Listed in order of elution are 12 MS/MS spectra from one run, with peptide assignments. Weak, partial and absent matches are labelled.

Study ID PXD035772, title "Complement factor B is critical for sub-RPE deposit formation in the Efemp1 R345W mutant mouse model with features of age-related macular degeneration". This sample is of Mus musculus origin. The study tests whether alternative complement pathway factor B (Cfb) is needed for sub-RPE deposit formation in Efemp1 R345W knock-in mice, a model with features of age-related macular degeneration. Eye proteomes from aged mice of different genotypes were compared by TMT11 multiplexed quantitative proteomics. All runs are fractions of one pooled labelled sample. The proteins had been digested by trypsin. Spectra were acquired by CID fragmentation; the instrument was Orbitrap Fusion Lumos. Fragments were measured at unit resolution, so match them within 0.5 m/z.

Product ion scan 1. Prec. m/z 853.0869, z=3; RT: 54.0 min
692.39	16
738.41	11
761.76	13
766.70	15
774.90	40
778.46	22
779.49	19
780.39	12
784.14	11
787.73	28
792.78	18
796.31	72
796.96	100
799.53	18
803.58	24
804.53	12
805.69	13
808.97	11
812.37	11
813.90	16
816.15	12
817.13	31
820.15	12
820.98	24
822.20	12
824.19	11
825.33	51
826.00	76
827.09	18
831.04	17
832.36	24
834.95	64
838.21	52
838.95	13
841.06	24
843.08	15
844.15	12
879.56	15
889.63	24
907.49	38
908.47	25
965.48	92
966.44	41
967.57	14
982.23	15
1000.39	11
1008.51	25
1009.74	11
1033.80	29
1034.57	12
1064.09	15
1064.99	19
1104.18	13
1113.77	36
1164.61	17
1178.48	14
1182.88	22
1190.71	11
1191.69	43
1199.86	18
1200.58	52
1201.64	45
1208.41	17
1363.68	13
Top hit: [TMT6plex]-TVFNSETPSRQN[Deamidated]SVSSNTSQR selected as M+1 - 0.70; alternatively [TMT6plex]-TVFNSETPSRQNSVSSN[Deamidated]TSQR selected as M+1 - 0.10
Organism: Mus musculus
Peak identities for the first candidate: 692.39: y6 | 774.90: y14^2+ | 778.46: b5 | 796.31: b12^2+ | 825.33: y15^2+ | 907.49: b6 | 908.47: b6 M+1 | 965.48: y9 | 966.44: y9 M+1 | 1008.51: b7 | 1033.80: b17^2+ | 1064.09: y19^2+ | 1113.77: y20^2+ | 1191.69: b20^2+

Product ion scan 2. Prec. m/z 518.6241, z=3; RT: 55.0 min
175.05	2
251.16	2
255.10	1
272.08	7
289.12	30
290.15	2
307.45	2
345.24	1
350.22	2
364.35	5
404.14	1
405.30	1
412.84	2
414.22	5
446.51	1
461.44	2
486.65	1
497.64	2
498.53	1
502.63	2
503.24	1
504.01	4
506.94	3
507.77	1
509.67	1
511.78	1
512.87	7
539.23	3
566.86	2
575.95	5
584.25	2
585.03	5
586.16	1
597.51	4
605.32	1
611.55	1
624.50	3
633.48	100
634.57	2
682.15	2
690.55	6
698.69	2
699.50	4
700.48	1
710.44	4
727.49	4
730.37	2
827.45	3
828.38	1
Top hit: [TMT6plex]-DRLLPPTQN[Deamidated]NR - 0.90; alternatively [TMT6plex]-DRLLPPTQNN[Deamidated]R - 0.10
Mods: a TMT 6/10/11-plex tag on the N-terminus and deamidation on N9
Organism: Mus musculus
Peak identities for the first candidate: 272.08: y2-17 | 289.12: y2 | 364.35: b4^2+ | 412.84: b5^2+ | 414.22: y7^2+ | 575.95: b8^2+ | 624.50: b9-18^2+ | 633.48: b9^2+ | 690.55: b10^2+ | 699.50: a4 | 710.44: b4-17 | 727.49: b4 | 730.37: y6 | 827.45: y7 | 828.38: y7 M+1

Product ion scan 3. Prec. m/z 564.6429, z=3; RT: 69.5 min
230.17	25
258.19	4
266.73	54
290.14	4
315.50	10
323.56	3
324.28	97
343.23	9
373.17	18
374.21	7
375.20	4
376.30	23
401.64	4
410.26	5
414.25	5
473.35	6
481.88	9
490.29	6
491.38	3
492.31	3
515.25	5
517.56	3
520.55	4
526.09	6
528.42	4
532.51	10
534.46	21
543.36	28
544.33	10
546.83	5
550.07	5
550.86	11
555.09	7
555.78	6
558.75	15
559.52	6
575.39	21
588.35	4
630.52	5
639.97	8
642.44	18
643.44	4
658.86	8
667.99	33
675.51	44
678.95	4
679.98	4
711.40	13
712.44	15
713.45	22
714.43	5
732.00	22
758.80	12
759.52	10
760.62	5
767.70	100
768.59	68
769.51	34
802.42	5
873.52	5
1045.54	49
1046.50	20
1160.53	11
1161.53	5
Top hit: [TMT6plex]-LAEVAC[Carbamidomethyl]GDDRK[TMT6plex] - 0.99
Mods: a TMT 6/10/11-plex tag on the N-terminus, carbamidomethylation on C6 and a TMT 6/10/11-plex tag on K11
Organism: Mus musculus
Peak identities: 266.73: y2^2+ | 324.28: y3^2+ | 343.23: b1 | 376.30: y1 | 410.26: y5^2+ | 414.25: b2 | 490.29: y6^2+ | 532.51: y2 | 543.36: b3 | 544.33: b3 M+1 | 558.75: precursor-18^3+ | 575.39: y8^2+ | 639.97: y9^2+ | 642.44: b4 | 643.44: b4 M+1 | 658.86: b10^2+ | 675.51: y10^2+ | 713.45: b5 | 714.43: b5 M+1 | 802.42: y5-17 | 873.52: b6 | 1045.54: b8 | 1046.50: b8 M+1 | 1160.53: b9 | 1161.53: b9 M+1

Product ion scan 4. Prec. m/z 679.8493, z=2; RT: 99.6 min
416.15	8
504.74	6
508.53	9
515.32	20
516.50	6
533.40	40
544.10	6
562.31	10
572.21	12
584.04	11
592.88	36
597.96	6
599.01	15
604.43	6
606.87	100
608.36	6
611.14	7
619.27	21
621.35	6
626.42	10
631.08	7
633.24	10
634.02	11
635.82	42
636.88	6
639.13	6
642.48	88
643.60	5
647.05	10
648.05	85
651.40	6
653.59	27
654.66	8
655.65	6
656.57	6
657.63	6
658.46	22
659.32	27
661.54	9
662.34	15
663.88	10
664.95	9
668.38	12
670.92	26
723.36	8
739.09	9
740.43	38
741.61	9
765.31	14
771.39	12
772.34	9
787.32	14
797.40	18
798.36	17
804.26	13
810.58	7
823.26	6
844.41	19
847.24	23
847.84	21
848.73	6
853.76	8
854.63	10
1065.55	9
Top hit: [TMT6plex]-GEVGPAGPNGFAG - 0.85
Mods: a TMT 6/10/11-plex tag on the N-terminus
Organism: Mus musculus
Peak identities: 416.15: b2 | 515.32: b3 | 516.50: b3 M+1 | 562.31: y6 | 572.21: b4 | 619.27: y7 | 651.40: b5-18 | 670.92: precursor-18^2+ | 723.36: b6-17 | 740.43: b6 | 741.61: b6 M+1 | 787.32: y9 | 797.40: b7 | 844.41: y10 | 1065.55: b10

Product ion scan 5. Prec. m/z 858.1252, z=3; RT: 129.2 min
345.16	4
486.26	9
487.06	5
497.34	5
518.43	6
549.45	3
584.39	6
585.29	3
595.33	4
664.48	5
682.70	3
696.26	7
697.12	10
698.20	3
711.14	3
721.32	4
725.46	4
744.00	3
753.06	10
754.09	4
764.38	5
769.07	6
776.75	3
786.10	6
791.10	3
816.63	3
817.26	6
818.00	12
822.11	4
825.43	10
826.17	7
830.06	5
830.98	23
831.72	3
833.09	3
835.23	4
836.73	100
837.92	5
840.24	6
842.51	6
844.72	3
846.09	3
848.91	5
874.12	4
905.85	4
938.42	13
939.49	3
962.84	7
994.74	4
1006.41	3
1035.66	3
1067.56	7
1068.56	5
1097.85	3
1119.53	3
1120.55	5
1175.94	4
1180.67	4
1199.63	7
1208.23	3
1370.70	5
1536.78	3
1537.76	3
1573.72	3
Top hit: [TMT6plex]-K[TMT6plex]M[Oxidation]EGDLNEIEIQLSHANR selected as M+1 - 0.99
Mods: a TMT 6/10/11-plex tag on the N-terminus, a TMT 6/10/11-plex tag on K1 and oxidation on M2
Organism: Mus musculus
Peak identities: 497.34: y4 | 584.39: y5 | 585.29: y5 M+1 | 697.12: y6 | 698.20: y6 M+1 | 753.06: b9^2+ | 769.07: y13^2+ | 825.43: y7 | 874.12: b11^2+ | 938.42: y8 | 939.49: y8 M+1 | 994.74: b13^2+ | 1035.66: b5 | 1067.56: y9 | 1068.56: y9 M+1 | 1180.67: y10 | 1536.78: y13 | 1537.76: y13 M+1

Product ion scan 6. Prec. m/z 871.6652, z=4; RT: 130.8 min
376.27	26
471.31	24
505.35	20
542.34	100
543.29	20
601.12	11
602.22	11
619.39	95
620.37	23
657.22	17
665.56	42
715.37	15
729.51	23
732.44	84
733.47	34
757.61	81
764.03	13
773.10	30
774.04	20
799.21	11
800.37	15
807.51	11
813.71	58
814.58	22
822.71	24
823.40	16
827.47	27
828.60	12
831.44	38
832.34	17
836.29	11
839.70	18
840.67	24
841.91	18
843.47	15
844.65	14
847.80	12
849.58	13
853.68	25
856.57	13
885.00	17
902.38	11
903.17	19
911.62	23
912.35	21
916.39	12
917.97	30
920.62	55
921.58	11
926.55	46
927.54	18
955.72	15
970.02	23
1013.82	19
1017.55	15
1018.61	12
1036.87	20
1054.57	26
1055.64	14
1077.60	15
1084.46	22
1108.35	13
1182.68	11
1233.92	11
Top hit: [TMT6plex]-QLAPGMVQQM[Oxidation]QSVC[Carbamidomethyl]SDC[Carbamidomethyl]NGEGEVINEK[TMT6plex] selected as M+1 - 0.80; alternatively [TMT6plex]-QLAPGMVQQM[Oxidation]QSVC[Carbamidomethyl]SDC[Carbamidomethyl]N[Deamidated]GEGEVINEK[TMT6plex] - 0.05
Organism: Mus musculus
Peak identities for the first candidate: 376.27: y1 | 471.31: b2 | 505.35: y2 | 542.34: b3 | 543.29: b3 M+1 | 619.39: y3 | 620.37: y3 M+1 | 665.56: b10^2+ | 715.37: y4-17 | 732.44: y4 | 733.47: y4 M+1 | 773.10: b12^2+ | 813.71: b13-18^2+ | 822.71: b13^2+ | 827.47: b6 | 828.60: b6 M+1 | 831.44: y5 | 832.34: y5 M+1 | 840.67: y13^2+ | 902.38: b14^2+ | 920.62: y14^2+ | 926.55: b7 | 927.54: b7 M+1 | 970.02: y15^2+ | 1017.55: y7 | 1018.61: y7 M+1 | 1054.57: b8 | 1055.64: b8 M+1 | 1077.60: y17^2+ | 1182.68: b9

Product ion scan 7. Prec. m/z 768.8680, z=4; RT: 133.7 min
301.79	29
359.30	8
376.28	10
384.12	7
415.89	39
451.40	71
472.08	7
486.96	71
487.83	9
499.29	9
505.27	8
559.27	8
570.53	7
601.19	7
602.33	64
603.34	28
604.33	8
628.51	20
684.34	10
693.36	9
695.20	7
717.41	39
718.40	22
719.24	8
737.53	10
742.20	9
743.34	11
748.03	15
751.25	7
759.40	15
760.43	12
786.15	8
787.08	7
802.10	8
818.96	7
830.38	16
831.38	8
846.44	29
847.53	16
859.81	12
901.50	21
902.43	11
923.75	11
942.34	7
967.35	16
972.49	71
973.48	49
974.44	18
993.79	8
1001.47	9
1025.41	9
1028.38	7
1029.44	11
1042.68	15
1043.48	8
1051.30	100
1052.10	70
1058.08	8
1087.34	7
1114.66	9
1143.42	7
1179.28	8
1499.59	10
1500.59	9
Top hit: [TMT6plex]-EEAAEAAAPASQN[Deamidated]GDDLENLEDPEK[TMT6plex] - 0.75; alternatively [TMT6plex]-EEAAEAAAPASQNGDDLEN[Deamidated]LEDPEK[TMT6plex] - 0.15
Organism: Mus musculus
Peak identities for the first candidate: 301.79: y3^2+ | 376.28: y1 | 415.89: b6^2+ | 451.40: b7^2+ | 486.96: b8^2+ | 505.27: y2 | 559.27: b3 | 602.33: y3 | 603.34: y3 M+1 | 717.41: y4 | 718.40: y4 M+1 | 759.40: b5 | 802.10: y12^2+ | 830.38: b6 | 831.38: b6 M+1 | 846.44: y5 | 847.53: y5 M+1 | 859.81: y13^2+ | 901.50: b7 | 902.43: b7 M+1 | 923.75: y14^2+ | 967.35: y15^2+ | 972.49: b8 | 973.48: b8 M+1 | 1051.30: y17^2+

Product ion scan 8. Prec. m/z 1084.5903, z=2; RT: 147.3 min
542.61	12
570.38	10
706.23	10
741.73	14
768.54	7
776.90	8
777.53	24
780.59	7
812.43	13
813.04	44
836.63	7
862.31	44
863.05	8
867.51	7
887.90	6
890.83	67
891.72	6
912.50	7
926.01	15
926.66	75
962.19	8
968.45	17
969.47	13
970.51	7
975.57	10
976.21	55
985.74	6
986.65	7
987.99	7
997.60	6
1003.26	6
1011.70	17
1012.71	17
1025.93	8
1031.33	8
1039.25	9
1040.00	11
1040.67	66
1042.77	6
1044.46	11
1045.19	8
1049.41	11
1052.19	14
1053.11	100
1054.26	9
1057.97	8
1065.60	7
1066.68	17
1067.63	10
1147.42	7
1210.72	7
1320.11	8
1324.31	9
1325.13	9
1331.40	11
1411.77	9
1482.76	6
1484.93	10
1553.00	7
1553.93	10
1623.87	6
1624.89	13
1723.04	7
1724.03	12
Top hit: [TMT6plex]-RLAPITSDPTEAAAVGAVEA - 0.99
Mods: a TMT 6/10/11-plex tag on the N-terminus
Organism: Mus musculus
Peak identities: 570.38: b3 | 776.90: b13^2+ | 780.59: b5 | 812.43: b14^2+ | 862.31: b15^2+ | 890.83: b16^2+ | 926.01: b17^2+ | 968.45: b7 | 969.47: b7 M+1 | 975.57: b18^2+ | 1065.60: b8-18 | 1066.68: b8-17 | 1067.63: b8-17 M+1 | 1553.00: b13 | 1623.87: b14 | 1723.04: b15

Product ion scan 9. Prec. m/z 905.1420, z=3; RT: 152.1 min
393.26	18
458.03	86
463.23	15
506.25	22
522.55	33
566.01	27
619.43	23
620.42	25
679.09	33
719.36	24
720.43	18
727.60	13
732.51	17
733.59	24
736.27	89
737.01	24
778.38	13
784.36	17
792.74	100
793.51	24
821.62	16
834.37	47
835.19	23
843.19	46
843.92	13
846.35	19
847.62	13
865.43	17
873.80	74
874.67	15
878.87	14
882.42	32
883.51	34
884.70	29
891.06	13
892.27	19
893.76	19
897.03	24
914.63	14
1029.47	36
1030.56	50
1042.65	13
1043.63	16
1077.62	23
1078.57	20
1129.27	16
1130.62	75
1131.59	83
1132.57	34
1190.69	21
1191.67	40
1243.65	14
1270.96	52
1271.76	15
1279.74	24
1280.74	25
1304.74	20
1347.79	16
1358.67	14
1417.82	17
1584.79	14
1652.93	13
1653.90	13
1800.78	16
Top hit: [TMT6plex]-K[TMT6plex]LVDESPENLTFYSENVDR - 0.99
Mods: a TMT 6/10/11-plex tag on the N-terminus and a TMT 6/10/11-plex tag on K1
Organism: Mus musculus
Peak identities: 458.03: b4^2+ | 522.55: b5^2+ | 566.01: y9^2+ or b6^2+ | 679.09: b8^2+ or y11^2+ | 719.36: y6 | 736.27: b9^2+ | 792.74: b10^2+ or y13^2+ | 843.19: b11^2+ | 865.43: y7-17 | 882.42: y7 | 914.63: b4 | 1029.47: y8 | 1043.63: b5 | 1130.62: y9 or b6 | 1243.65: y10

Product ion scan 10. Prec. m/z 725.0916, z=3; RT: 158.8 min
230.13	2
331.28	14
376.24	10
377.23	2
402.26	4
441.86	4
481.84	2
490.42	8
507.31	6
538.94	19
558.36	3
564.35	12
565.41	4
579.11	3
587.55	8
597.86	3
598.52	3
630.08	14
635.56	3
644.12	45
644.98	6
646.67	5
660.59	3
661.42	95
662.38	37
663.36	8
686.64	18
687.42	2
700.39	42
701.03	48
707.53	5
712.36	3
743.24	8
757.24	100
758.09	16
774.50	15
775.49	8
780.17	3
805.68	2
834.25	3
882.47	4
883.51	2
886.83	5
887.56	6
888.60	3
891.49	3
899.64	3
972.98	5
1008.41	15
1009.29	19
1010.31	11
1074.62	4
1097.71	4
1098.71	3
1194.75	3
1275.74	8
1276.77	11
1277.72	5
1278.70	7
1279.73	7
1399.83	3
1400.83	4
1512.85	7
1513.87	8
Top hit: [TMT6plex]-GDRGPP[Oxidation]GPPPLILPGMK[TMT6plex] - 0.70
Peak identities: 331.28: y4^2+ | 376.24: y1 | 377.23: y1 M+1 | 402.26: b2 | 441.86: b7^2+ | 490.42: b8^2+ | 507.31: y2 | 538.94: b9^2+ | 558.36: b3 | 564.35: y3 | 565.41: y3 M+1 | 587.55: b10^2+ | 597.86: y9^2+ | 630.08: y16^3+ | 644.12: b11^2+ | 646.67: y10^2+ | 661.42: y4 | 662.38: y4 M+1 | 700.39: b12^2+ | 712.36: b5 | 757.24: b13^2+ | 774.50: y5 | 775.49: y5 M+1 | 780.17: y13^2+ | 805.68: b14^2+ | 834.25: b15^2+ | 882.47: b7 | 883.51: b7 M+1 | 886.83: y15^2+ | 887.56: y6 | 888.60: y6 M+1 | 899.64: b16^2+ | 1097.71: y8 | 1098.71: y8 M+1 | 1194.75: y9 | 1399.83: b12 | 1512.85: b13 | 1513.87: b13 M+1

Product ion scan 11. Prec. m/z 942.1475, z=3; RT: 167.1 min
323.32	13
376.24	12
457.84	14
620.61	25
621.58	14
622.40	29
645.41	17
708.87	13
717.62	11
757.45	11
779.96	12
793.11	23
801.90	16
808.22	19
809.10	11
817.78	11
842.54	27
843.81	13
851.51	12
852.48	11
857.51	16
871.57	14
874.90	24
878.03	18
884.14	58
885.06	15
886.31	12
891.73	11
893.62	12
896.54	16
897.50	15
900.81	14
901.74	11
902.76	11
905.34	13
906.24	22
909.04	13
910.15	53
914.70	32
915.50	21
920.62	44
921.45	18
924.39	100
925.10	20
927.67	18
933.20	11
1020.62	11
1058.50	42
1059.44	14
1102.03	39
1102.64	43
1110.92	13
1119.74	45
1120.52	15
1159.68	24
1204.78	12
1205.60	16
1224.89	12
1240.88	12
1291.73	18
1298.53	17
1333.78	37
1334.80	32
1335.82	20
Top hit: [TMT6plex]-NYDYTGDFQTVTFEGPDIRK[TMT6plex] - 0.99
Mods: a TMT 6/10/11-plex tag on the N-terminus and a TMT 6/10/11-plex tag on K20
Organism: Mus musculus
Peak identities: 323.32: y3^2+ | 376.24: y1 | 457.84: y6^2+ | 622.40: b3 | 645.41: y3 | 857.51: y5 | 884.14: y13^2+ | 886.31: b5 | 891.73: b13^2+ | 896.54: y6-18 | 914.70: y6 | 915.50: y6 M+1 | 1020.62: y16^2+ | 1058.50: b7 | 1059.44: b7 M+1 | 1102.03: y17^2+ | 1159.68: y18^2+ | 1205.60: b8 | 1291.73: y9 | 1333.78: b9 | 1334.80: b9 M+1

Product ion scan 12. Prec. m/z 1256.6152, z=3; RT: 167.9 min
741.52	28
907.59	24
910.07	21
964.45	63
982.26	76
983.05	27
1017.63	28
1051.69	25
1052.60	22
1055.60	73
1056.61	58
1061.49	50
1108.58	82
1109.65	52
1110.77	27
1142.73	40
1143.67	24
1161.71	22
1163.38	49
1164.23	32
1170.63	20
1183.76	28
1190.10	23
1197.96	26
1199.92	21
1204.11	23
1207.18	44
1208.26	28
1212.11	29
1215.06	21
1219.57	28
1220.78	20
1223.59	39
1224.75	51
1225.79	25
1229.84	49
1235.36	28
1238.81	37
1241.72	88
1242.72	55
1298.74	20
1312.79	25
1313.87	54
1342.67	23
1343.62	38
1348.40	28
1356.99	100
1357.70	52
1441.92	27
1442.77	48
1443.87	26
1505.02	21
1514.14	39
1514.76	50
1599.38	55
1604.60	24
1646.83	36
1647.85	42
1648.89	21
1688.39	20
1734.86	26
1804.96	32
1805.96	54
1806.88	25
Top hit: [TMT6plex]-GGGGLGLGSGLSVGGSGFSAGSSQGGM[Oxidation]SFGSGGGSGSSVK[TMT6plex] selected as M+1 - 0.85
Mods: a TMT 6/10/11-plex tag on the N-terminus, oxidation on M27 and a TMT 6/10/11-plex tag on K40
Organism: Mus musculus
Peak identities: 741.52: b7 | 907.59: y8 | 910.07: y18^2+ | 964.45: y9 | 982.26: y20^2+ | 1017.63: y21^2+ | 1051.69: y10 | 1055.60: b11 | 1056.61: b11 M+1 | 1108.58: y11 | 1109.65: y11 M+1 | 1142.73: b12 | 1143.67: b12 M+1 | 1163.38: y24^2+ | 1204.11: b27-18^2+ | 1235.36: y26^2+ | 1241.72: b13 | 1242.72: b13 M+1 | 1298.74: b14 | 1342.67: y13 | 1356.99: y29^2+ | 1441.92: y31^2+ | 1442.77: b16 | 1443.87: b16 M+1 | 1514.14: y33^2+ | 1646.83: b18 or b38^2+ | 1804.96: b20